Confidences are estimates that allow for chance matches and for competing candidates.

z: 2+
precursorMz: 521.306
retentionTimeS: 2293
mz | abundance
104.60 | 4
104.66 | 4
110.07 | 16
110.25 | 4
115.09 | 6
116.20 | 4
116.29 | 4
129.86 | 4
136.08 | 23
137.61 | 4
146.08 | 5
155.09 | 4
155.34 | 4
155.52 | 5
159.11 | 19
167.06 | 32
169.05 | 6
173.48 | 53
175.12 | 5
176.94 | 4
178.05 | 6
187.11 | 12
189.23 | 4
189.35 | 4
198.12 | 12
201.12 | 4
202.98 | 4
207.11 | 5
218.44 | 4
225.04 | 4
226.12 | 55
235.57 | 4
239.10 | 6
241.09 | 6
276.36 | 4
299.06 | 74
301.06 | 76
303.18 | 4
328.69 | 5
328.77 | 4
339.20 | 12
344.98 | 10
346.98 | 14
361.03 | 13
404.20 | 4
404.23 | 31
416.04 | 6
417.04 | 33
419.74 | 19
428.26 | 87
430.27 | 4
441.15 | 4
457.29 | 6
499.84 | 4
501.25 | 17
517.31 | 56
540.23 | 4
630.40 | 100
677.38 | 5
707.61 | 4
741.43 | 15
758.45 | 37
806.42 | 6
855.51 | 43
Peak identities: 159.11 a2 | 175.12 y1 | 187.11 b2 | 198.12 int. PQ-CO | 226.12 int. PQ | 303.18 y3 | 339.20 int. PQL | 404.23 y4 | 419.74 y8-NH3++ | 428.26 y8++ | 517.31 y5 | 630.40 y6 | 741.43 y7-NH3 | 758.45 y7 | 855.51 y8
Match: VSPQLLTAGR (very high)
Mods: none; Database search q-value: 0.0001; From protein: Methyl-accepting chemotaxis protein (DVU_0935, Q72DJ4); Residues: 290-299; Taxon: Nitratidesulfovibrio vulgaris; Observed mass: 1040.597 Da

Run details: Species: Nitratidesulfovibrio vulgaris str. Hildenborough. Cleavage enzyme: trypsin. Fragmentation: HCD; instrument: Orbitrap Fusion.